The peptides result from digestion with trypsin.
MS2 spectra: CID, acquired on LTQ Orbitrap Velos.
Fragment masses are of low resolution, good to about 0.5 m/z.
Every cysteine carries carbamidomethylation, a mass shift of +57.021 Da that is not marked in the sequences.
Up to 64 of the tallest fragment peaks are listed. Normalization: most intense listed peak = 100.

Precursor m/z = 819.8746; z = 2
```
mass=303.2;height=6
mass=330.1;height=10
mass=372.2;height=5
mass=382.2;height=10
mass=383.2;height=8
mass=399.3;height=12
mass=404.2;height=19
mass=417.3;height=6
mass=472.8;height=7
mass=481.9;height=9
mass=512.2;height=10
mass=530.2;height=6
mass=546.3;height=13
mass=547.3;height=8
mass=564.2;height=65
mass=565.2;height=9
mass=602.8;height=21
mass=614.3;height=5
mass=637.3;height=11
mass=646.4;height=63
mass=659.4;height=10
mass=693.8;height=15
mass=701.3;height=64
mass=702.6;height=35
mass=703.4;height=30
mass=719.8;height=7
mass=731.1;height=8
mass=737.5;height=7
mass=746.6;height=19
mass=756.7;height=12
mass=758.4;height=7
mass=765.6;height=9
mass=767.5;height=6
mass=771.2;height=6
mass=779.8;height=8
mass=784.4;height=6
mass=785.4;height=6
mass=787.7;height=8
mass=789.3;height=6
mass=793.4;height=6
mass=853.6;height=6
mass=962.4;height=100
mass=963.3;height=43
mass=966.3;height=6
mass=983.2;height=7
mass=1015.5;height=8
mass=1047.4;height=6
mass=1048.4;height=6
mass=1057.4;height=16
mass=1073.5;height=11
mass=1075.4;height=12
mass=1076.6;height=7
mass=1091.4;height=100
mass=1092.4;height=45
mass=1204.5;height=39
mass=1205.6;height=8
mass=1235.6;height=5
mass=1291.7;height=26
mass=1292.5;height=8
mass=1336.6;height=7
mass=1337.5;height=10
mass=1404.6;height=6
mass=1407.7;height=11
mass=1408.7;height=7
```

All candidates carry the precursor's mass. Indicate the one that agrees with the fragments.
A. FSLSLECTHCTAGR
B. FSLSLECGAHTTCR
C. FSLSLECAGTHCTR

A, that is, FSLSLECTHCTAGR.

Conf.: 99%
Explained peaks: 303.2 -> y3 | 404.2 -> y4 | 564.2 -> y5 | 701.3 -> y6 | 962.4 -> y8 | 481.9 -> y8²⁺ | 1091.4 -> y9 | 1204.5 -> y10 | 602.8 -> y10²⁺ | 1291.7 -> y11 | 646.4 -> y11²⁺ | 1404.6 -> y12 | 702.6 -> y12²⁺ | 746.6 -> y13²⁺ | 1075.4 -> b9 | 1235.6 -> b10 | 1336.6 -> b11 | 1407.7 -> b12 | 784.4 -> y7-H2O | 785.4 -> y7-NH3 | 637.3 -> y11-H2O²⁺ | 693.8 -> y12-H2O²⁺ | 330.1 -> b3-H2O | 417.3 -> b4-H2O | 530.2 -> b5-H2O | 659.4 -> b6-H2O | 1057.4 -> b9-H2O | 546.3 -> y5-H2O or y9²⁺ | 565.2 -> y5+i | 963.3 -> y8+i | 1076.6 -> b9+i | 1092.4 -> y9+i | 1205.6 -> y10+i | 1292.5 -> y11+i | 1408.7 -> b12+i